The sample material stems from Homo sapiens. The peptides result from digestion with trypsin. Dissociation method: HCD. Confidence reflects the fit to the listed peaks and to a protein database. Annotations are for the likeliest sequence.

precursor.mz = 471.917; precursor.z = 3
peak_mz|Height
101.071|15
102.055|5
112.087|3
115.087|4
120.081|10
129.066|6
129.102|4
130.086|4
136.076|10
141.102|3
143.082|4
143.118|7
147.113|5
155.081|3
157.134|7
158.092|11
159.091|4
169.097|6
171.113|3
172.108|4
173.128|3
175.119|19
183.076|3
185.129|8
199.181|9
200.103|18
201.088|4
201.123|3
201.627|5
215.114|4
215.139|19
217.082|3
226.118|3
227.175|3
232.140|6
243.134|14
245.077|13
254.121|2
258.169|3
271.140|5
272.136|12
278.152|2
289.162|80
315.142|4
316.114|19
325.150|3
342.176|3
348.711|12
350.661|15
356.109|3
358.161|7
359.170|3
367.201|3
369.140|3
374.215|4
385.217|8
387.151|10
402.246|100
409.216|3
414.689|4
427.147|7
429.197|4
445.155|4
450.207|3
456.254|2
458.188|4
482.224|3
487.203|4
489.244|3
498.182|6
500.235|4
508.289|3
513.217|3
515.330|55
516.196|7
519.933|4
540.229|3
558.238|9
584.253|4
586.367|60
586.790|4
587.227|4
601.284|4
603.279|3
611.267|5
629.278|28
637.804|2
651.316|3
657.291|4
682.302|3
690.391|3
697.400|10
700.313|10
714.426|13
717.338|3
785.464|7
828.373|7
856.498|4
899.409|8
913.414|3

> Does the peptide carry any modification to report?
No, there is none to report.

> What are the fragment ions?
y1+ (175.119); y2+ (232.140); y3+ (289.162); y4+ (402.246); y4++ (201.627); y5+ (515.330); y5++ (258.169); y6+ (586.367); y7+ (714.426); y8+ (785.464); y9+ (856.498); b2+ (243.134); b3+ (358.161); b4+ (487.203); b5+ (558.238); b6+ (629.278); b7+ (700.313); b8+ (828.373); b9+ (899.409); y1-NH3+ (158.092); y2-NH3+ (215.114); y3-NH3+ (272.136); y4-NH3+ (385.217); y7-NH3+ (697.400); b5-H2O+ (540.229); b6-H2O+ (611.267); b7-H2O+ (682.302); a2+ (215.139); a6+ (601.284); int(AA-CO) (115.087); int(AA) (143.082); int(IG-CO) (143.118); int(AL-CO) (157.134); int(IG) (171.113); int(AQ-CO) (172.108); int(EA-H2O) (183.076); int(AL) (185.129); int(LI-CO) (199.181); int(AQ) (200.103); int(EA) (201.088); int(ED-CO) (217.082); int(LI) (227.175); int(ED) (245.077); int(AAQ) (271.140); int(DEA) (316.114); int(AAAQ) (342.176); int(DEAA) (387.151); int(EDEA) (445.155); Imm-Q (101.071); Imm-E (102.055); Imm-R-NH3 (112.087)

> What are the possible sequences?
- LEDEAAAQALIGGR | 99%